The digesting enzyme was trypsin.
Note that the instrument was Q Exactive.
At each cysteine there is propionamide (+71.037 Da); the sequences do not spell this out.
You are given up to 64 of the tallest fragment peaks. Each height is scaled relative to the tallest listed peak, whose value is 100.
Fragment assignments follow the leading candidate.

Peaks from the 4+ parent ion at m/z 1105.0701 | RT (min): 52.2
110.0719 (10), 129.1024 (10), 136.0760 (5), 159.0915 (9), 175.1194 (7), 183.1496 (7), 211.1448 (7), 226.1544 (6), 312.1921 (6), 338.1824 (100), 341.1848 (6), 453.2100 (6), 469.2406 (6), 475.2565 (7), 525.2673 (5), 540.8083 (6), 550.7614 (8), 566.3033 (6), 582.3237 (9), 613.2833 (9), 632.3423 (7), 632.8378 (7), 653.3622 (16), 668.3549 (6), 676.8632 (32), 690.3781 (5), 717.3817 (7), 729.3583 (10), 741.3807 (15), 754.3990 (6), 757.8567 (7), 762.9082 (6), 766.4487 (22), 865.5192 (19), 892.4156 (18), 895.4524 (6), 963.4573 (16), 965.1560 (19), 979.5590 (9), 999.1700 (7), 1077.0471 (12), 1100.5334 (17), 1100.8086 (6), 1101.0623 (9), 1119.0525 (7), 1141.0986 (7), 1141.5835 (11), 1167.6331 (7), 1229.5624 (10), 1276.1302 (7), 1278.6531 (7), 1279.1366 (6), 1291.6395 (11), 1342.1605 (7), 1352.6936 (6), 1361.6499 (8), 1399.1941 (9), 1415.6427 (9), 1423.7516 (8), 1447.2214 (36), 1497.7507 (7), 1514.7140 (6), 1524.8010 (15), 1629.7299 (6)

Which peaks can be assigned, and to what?
y1 = 175.1194; y2 = 338.1824; y3 = 453.2100; y4 = 566.3033; y5 = 729.3583; y6 = 892.4156; y7 = 963.4573; y8 = 1100.5334; y8^2 = 550.7614; y9 = 1229.5624; y10 = 1415.6427; y11 = 1514.7140; y11^2 = 757.8567; y12 = 1629.7299; y17^2 = 1077.0471; y18^2 = 1141.0986; y21^2 = 1291.6395; y22^2 = 1342.1605; y24^2 = 1447.2214; y24^3 = 965.1560; y25^2 = 1497.7507; b2 = 226.1544; b3 = 341.1848; b5 = 469.2406; b6 = 582.3237; b7 = 653.3622; b8 = 766.4487; b9 = 865.5192; b10 = 979.5590; b11^2 = 540.8083; b12 = 1167.6331; b14^2 = 676.8632; b15 = 1423.7516; b16 = 1524.8010; b16^2 = 762.9082; b13-H2O^2 = 632.3423; b13-NH3^2 = 632.8378; b14-NH3^2 = 668.3549; b16-NH3^2 = 754.3990; precursor-NH3^4 = 1100.8086; internal PL-CO = 183.1496; internal PL = 211.1448; internal TPL = 312.1921; internal PDGALA = 525.2673; internal PLTGED = 613.2833; H immonium = 110.0719; Y immonium = 136.0760; W immonium = 159.0915; precursor-NH3^4+i = 1101.0623

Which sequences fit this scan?
KPDGALAIVNTSNAATPLTGEDKPLLTVDVWEHAYYIDYR (almost certain)

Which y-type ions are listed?
y1, y2, y3, y4, y5, y6, y7, y8, y9, y10, y11, y12, y17, y18, y21, y22, y24 and y25.

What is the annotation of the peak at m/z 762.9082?
The peak at m/z 762.9082 is assigned to b16^2, which represents the first 16 residues (KPDGALAIVNTSNAAT), charge 2+.